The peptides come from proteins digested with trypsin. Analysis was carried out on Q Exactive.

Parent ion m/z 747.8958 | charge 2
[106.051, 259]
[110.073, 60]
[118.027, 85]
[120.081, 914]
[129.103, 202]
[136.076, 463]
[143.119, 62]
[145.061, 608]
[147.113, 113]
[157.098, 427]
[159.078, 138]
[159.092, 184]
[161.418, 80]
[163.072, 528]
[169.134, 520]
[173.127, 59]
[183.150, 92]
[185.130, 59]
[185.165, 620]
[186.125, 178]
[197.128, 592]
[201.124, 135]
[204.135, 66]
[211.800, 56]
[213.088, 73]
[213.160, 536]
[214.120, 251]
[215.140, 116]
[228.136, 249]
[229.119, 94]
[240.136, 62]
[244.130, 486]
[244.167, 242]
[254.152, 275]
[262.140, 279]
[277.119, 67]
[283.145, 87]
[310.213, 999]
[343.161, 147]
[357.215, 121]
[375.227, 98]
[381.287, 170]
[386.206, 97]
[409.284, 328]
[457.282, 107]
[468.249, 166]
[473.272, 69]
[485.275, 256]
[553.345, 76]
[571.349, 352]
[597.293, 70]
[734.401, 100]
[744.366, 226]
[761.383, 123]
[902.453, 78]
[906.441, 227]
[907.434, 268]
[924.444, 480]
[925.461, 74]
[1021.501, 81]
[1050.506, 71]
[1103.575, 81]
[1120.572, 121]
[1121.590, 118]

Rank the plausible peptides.
GTLNVEFYPVLVGS, 0.99

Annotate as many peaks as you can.
106.051 -> y1, 120.081 -> imm. F, 129.103 -> int(VG-CO), 136.076 -> imm. Y, 145.061 -> y2-H2O, 157.098 -> int(VG), 159.078 -> b2, 163.072 -> y2, 169.134 -> int(PV-CO), 185.165 -> int(VL-CO), 186.125 -> int(NV-CO), 197.128 -> int(PV), 201.124 -> int(VE-CO), 213.160 -> int(VL), 214.120 -> int(NV), 215.140 -> int(TL), 228.136 -> int(LN), 229.119 -> int(VE), 244.130 -> y3-H2O, 244.167 -> a3, 254.152 -> b3-H2O, 262.140 -> y3, 277.119 -> int(EF), 310.213 -> int(PVL), 343.161 -> int(NVE), 357.215 -> y4-H2O, 375.227 -> y4, 386.206 -> b4, 409.284 -> int(PVLV), 457.282 -> a5, 468.249 -> b5-NH3, 485.275 -> b5, 553.345 -> y6-H2O, 571.349 -> y6, 597.293 -> b6-NH3, 734.401 -> y7, 744.366 -> b7-NH3, 761.383 -> b7, 906.441 -> b8-H2O, 907.434 -> b8-NH3, 924.444 -> b8, 1021.501 -> b9, 1120.572 -> b10

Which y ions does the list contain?
y1, y2, y3, y4, y6 and y7.

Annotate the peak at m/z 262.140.
The ion y3 gives the peak at m/z 262.140; it corresponds to the last 3 residues (VGS), charge 1+.